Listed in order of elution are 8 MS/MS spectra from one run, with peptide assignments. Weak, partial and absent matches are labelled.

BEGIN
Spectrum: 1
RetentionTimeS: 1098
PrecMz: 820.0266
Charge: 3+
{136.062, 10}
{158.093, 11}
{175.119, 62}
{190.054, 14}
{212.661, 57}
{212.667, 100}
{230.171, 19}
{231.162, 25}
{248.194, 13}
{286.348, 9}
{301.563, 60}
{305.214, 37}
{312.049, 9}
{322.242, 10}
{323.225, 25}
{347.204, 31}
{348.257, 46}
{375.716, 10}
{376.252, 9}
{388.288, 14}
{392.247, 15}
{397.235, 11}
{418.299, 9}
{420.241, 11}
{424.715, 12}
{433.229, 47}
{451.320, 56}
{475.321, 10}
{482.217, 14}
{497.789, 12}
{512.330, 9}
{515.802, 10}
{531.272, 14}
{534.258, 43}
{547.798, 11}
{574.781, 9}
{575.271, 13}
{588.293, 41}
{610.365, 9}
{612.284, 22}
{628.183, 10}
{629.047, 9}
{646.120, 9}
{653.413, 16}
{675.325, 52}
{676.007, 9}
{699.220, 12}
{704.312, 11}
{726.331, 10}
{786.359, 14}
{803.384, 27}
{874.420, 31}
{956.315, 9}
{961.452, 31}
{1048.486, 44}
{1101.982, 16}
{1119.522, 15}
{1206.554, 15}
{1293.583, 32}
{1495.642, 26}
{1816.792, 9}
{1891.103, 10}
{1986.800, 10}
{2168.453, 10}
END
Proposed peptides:
  [TMTpro]-RYS[Phospho]GDSDSSASSAQSGPMGAR	99%
Explained intensity: 45%
Peak assignments: [(175.12, "y1 +R"), (531.27, "y5"), (588.29, "y6 +G"), (675.33, "y7 +S"), (803.38, "y8 +Q"), (874.42, "y9 +A"), (961.45, "y10 +S"), (1048.49, "y11 +S"), (1119.52, "y12 +A"), (1206.55, "y13 +S"), (1293.58, "y14 +S"), (1495.64, "y16 +SD"), (231.16, "b1²⁺ +[TMTpro]-R"), (482.22, "b5²⁺"), (158.09, "y1-NH3"), (786.36, "y8-NH3"), (347.20, "b3-H3PO4²⁺"), (375.72, "b4-H3PO4²⁺"), (433.23, "b5-H3PO4²⁺"), (534.26, "b7-H3PO4²⁺"), (305.21, "intact tag")]

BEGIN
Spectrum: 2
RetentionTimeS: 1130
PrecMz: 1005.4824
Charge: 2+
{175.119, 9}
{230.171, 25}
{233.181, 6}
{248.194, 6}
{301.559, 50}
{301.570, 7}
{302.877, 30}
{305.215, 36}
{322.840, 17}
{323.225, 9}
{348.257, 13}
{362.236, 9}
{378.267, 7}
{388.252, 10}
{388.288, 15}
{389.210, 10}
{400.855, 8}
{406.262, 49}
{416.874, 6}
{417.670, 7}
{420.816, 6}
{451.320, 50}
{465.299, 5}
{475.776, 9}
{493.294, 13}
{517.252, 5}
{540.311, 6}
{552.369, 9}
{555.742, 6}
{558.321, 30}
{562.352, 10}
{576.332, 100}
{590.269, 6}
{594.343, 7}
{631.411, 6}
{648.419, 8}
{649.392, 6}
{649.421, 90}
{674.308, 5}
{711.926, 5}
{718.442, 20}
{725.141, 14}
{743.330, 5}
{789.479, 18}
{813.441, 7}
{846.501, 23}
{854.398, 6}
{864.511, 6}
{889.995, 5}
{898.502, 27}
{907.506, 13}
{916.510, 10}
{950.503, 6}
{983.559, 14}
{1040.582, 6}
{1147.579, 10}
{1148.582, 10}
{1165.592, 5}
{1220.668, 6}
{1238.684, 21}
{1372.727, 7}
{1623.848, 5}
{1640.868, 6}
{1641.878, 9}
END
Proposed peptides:
  [TMTpro]-TST[Phospho]PTGHGAS[Phospho]PTK[TMTpro]	98%
Explained intensity: 49%
Peak assignments: [(451.32, "y1 +K[TMTpro]"), (552.37, "y2 +T"), (649.42, "y3 +P"), (406.26, "b1 +[TMTpro]-T"), (493.29, "b2 +S"), (674.31, "b3 +T[Phospho]"), (631.41, "y3-H2O"), (718.44, "y4-H3PO4"), (789.48, "y5-H3PO4"), (846.50, "y6-H3PO4"), (983.56, "y7-H3PO4"), (1040.58, "y8-H3PO4"), (1238.68, "y10-H3PO4"), (576.33, "b3-H3PO4"), (854.40, "b5-H2O"), (378.27, "a1"), (465.30, "a2"), (305.22, "intact tag")]

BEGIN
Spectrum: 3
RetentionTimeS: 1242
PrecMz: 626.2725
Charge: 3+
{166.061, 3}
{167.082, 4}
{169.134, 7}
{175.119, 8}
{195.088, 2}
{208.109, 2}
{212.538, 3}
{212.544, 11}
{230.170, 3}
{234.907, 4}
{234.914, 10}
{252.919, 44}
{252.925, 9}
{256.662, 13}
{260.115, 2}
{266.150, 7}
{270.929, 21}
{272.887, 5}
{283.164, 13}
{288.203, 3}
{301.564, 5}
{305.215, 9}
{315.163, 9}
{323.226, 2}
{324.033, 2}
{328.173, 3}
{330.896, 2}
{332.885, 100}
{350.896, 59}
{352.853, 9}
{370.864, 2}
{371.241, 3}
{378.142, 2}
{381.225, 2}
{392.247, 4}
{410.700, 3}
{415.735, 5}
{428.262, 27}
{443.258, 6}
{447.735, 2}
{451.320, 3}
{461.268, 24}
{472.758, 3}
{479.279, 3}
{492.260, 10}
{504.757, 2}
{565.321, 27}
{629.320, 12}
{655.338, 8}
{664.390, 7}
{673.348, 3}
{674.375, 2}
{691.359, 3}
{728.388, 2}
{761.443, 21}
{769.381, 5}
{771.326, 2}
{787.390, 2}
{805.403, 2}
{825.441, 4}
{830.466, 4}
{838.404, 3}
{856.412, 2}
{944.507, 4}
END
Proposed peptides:
  [TMTpro]-SS[Phospho]PDNS[Phospho]PVHGM[Oxidation]LR	90%
Explained intensity: 33%
Peak assignments: [(175.12, "y1 +R"), (288.20, "y2 +L"), (492.26, "y4 +GM[Oxidation]"), (629.32, "y5 +H"), (315.16, "y5²⁺"), (728.39, "y6 +V"), (825.44, "y7 +P"), (392.25, "b1 +[TMTpro]-S"), (771.33, "b4 +S[Phospho]PD"), (371.24, "y3-CH4SO"), (428.26, "y4-CH4SO"), (565.32, "y5-CH4SO"), (283.16, "y5-CH4SO²⁺"), (664.39, "y6-CH4SO"), (761.44, "y7-CH4SO"), (447.74, "y8-H3PO4²⁺"), (504.76, "y9-H3PO4²⁺"), (461.27, "b2-H3PO4"), (673.35, "b4-H3PO4"), (787.39, "b5-H3PO4"), (305.22, "intact tag")]

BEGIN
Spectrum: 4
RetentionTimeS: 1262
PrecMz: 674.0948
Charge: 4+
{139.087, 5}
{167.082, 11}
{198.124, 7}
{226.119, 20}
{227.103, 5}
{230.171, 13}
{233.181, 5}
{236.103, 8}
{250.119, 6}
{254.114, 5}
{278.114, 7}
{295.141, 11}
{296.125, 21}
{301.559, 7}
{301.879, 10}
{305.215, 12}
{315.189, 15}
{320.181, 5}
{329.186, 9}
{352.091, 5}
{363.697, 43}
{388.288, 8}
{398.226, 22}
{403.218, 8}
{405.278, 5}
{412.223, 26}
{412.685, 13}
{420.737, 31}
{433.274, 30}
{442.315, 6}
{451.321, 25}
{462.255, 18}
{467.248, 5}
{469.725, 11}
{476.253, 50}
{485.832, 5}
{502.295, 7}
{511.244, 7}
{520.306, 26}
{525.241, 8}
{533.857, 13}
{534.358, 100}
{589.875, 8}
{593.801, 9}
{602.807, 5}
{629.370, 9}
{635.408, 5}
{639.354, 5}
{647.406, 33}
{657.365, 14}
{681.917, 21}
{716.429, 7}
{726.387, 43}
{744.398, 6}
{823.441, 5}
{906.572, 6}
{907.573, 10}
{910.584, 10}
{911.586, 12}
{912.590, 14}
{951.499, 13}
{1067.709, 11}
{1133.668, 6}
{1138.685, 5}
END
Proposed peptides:
  [TMTpro]-QSHS[Phospho]PQPSS[Phospho]PEPSK[TMTpro]K[TMTpro]	95%
Explained intensity: 62%
Peak assignments: [(451.32, "y1 +K[TMTpro]"), (442.32, "y2²⁺ +K[TMTpro]"), (485.83, "y3²⁺ +S"), (1067.71, "y4 +P"), (534.36, "y4²⁺"), (647.41, "y6²⁺ +PE"), (433.27, "b1 +[TMTpro]-Q"), (520.31, "b2 +S"), (657.37, "b3 +H"), (329.19, "b3²⁺"), (412.69, "b4²⁺ +S[Phospho]"), (525.24, "b6²⁺ +PQ"), (589.88, "y5-H2O²⁺"), (681.92, "y7-H3PO4²⁺"), (502.30, "b2-H2O"), (639.35, "b3-H2O"), (320.18, "b3-H2O²⁺"), (726.39, "b4-H3PO4"), (363.70, "b4-H3PO4²⁺"), (823.44, "b5-H3PO4"), (412.22, "b5-H3PO4²⁺"), (951.50, "b6-H3PO4"), (476.25, "b6-H3PO4²⁺"), (405.28, "a1"), (629.37, "a3"), (198.12, "int. PQ-CO"), (226.12, "int. PQ"), (227.10, "int. PE"), (352.09, "int. PSS[Phospho]"), (305.22, "intact tag")]

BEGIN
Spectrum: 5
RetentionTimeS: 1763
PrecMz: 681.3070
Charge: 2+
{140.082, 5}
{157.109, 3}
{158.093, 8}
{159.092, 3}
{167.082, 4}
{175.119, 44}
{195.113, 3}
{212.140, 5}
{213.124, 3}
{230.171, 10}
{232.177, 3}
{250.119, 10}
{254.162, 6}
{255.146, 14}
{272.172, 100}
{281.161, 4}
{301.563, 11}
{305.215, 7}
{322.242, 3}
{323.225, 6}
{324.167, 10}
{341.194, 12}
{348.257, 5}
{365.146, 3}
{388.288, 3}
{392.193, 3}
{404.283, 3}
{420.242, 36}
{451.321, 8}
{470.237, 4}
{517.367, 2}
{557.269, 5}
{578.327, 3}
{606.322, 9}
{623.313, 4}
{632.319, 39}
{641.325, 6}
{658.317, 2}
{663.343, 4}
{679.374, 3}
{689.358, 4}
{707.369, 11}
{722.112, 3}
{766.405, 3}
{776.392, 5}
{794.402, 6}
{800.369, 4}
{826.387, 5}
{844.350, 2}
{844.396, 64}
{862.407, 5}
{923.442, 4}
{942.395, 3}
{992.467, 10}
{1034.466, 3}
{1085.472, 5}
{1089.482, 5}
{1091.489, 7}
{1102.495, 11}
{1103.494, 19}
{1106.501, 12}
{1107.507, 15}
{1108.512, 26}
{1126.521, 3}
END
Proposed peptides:
  [TMTpro]-DWTSES[Phospho]PR	99%
Explained intensity: 62%
Peak assignments: [(175.12, "y1 +R"), (272.17, "y2 +P"), (420.24, "b1 +[TMTpro]-D"), (606.32, "b2 +W"), (707.37, "b3 +T"), (794.40, "b4 +S"), (923.44, "b5 +E"), (157.11, "y1-H2O"), (158.09, "y1-NH3"), (254.16, "y2-H2O"), (255.15, "y2-NH3"), (341.19, "y3-H3PO4"), (470.24, "y4-H3PO4"), (557.27, "y5-H3PO4"), (658.32, "y6-H3PO4"), (844.40, "y7-H3PO4"), (689.36, "b3-H2O"), (776.39, "b4-H2O"), (992.47, "b6-H3PO4"), (578.33, "a2"), (679.37, "a3"), (766.41, "a4"), (632.32, "precursor-H3PO4²⁺"), (159.09, "imm(W)"), (305.22, "intact tag")]

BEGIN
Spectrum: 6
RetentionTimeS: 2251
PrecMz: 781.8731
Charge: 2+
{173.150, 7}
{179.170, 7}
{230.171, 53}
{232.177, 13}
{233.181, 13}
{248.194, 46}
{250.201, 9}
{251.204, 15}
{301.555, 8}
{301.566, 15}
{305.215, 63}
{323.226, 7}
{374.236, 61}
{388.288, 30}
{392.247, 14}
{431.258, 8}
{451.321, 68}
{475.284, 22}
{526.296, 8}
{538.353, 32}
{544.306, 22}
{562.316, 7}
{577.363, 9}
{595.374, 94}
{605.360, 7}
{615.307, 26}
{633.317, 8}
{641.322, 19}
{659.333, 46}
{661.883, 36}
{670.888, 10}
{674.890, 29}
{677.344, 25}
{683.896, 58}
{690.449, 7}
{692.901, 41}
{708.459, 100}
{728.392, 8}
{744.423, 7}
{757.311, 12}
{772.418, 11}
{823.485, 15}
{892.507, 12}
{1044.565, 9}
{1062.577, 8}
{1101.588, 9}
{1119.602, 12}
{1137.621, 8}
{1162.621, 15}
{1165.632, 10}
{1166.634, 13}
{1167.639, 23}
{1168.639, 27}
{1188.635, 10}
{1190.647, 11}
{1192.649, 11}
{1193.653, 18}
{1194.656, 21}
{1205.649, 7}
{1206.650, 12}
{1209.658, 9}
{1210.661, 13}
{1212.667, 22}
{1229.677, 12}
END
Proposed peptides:
  [TMTpro]-ST[Phospho]S[Phospho]DIGSK[TMTpro]	70%
  [TMTpro]-S[Phospho]TS[Phospho]DIGSK[TMTpro]	25%
Too few site-determining ions to place the modification firmly.
Peak assignments for the leading candidate: [(451.32, "y1 +K[TMTpro]"), (538.35, "y2 +S"), (595.37, "y3 +G"), (708.46, "y4 +I"), (823.49, "y5 +D"), (392.25, "b1 +[TMTpro]-S"), (577.36, "y3-H2O"), (690.45, "y4-H2O"), (892.51, "y6-H3PO4"), (475.28, "b2-H3PO4"), (757.31, "b4-H3PO4"), (305.22, "intact tag")]

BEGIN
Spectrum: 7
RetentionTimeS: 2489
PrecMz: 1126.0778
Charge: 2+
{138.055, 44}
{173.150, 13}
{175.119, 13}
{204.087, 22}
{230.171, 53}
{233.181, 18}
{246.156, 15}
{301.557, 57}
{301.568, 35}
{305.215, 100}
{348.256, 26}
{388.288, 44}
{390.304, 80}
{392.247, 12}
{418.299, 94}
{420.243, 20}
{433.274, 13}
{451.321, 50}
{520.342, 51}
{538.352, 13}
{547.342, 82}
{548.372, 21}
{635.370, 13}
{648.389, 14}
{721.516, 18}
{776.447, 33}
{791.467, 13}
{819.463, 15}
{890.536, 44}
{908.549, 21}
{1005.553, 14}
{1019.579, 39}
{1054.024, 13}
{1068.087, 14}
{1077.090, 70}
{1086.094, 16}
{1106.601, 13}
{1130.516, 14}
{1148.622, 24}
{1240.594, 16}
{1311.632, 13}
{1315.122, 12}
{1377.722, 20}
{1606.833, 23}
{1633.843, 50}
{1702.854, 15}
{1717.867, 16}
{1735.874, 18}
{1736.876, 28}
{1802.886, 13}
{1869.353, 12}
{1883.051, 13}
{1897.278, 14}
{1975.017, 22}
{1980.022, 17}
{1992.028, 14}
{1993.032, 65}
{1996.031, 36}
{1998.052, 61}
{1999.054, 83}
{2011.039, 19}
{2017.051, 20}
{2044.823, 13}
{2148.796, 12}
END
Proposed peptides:
  [TMTpro]-IETQTQEEVRDS[Phospho]K[TMTpro]	99%
Explained intensity: 46%
Peak assignments: [(451.32, "y1 +K[TMTpro]"), (418.30, "b1 +[TMTpro]-I"), (547.34, "b2 +E"), (648.39, "b3 +T"), (776.45, "b4 +Q"), (1005.55, "b6 +TQ"), (1633.84, "b11"), (520.34, "y2-H3PO4"), (635.37, "y3-H3PO4"), (791.47, "y4-H3PO4"), (890.54, "y5-H3PO4"), (1019.58, "y6-H3PO4"), (1148.62, "y7-H3PO4"), (1377.72, "y9-H3PO4"), (1606.83, "y11-H3PO4"), (1735.87, "y12-H3PO4"), (1702.85, "b12-H3PO4"), (390.30, "a1"), (1077.09, "precursor-H3PO4²⁺"), (305.22, "intact tag"), (1736.88, "y12-H3PO4 isotope")]

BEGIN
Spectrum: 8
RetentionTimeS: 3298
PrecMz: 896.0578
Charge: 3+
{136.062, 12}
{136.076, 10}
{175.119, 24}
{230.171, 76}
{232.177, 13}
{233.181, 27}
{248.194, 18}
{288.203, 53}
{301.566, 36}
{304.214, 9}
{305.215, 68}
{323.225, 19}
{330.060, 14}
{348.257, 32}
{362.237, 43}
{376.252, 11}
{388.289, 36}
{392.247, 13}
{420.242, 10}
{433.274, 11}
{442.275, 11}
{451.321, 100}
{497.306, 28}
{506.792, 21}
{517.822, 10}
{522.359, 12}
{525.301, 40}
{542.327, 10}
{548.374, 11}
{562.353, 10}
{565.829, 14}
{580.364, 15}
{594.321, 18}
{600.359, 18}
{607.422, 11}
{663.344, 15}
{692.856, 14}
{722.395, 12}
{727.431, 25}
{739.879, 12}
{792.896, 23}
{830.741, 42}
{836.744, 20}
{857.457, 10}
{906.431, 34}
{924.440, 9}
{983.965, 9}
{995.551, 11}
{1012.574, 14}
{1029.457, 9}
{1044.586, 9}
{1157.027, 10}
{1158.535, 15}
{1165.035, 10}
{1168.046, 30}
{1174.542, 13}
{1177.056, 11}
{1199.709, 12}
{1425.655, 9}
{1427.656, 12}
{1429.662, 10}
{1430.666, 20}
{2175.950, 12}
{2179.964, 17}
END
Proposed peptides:
  [TMTpro]-GYS[Phospho]S[Phospho]QDAEEQDREFEK[TMTpro]	99%
Explained intensity: 33%
Peak assignments: [(451.32, "y1 +K[TMTpro]"), (580.36, "y2 +E"), (727.43, "y3 +F"), (1012.57, "y5 +RE"), (506.79, "y5²⁺"), (692.86, "y8²⁺ +EQD"), (792.90, "y10²⁺ +AE"), (362.24, "b1 +[TMTpro]-G"), (525.30, "b2 +Y"), (562.35, "y2-H2O"), (995.55, "y5-NH3"), (594.32, "b3-H3PO4"), (497.31, "a2"), (136.08, "imm(Y)"), (305.22, "intact tag")]

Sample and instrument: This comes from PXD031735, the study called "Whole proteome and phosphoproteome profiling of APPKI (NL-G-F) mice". The sample originates from Mus musculus. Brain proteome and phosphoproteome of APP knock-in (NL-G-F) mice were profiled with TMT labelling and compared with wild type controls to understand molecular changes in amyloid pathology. Recorded for this sample: material: brain. Proteins were digested with trypsin. Acquired on Q Exactive HF with HCD.